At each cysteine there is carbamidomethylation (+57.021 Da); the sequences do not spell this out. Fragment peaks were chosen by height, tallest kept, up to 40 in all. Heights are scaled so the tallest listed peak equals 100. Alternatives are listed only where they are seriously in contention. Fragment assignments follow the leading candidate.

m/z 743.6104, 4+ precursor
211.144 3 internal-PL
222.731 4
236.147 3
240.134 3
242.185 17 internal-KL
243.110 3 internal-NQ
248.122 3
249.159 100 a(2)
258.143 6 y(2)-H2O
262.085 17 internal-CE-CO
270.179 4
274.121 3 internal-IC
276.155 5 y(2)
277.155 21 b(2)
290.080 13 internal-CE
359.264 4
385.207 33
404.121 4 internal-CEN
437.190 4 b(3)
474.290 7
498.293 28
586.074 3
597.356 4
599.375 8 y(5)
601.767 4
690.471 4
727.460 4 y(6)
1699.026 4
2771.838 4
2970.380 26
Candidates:
#1 YICENQDSISSKLKECCEKPLLEK (tentative, 60%)
#2 anything else (tentative, 40%)
Measured neutral mass: 2970.412 Da

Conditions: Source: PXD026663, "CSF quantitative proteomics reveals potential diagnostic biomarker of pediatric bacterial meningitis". In terms of species, the sample is from Homo sapiens. Conditions of this sample: material: cerebrospinal fluid. Digest: trypsin. The spectra were recorded on Q Exactive. Note that fragments of known charge are reported as if singly charged.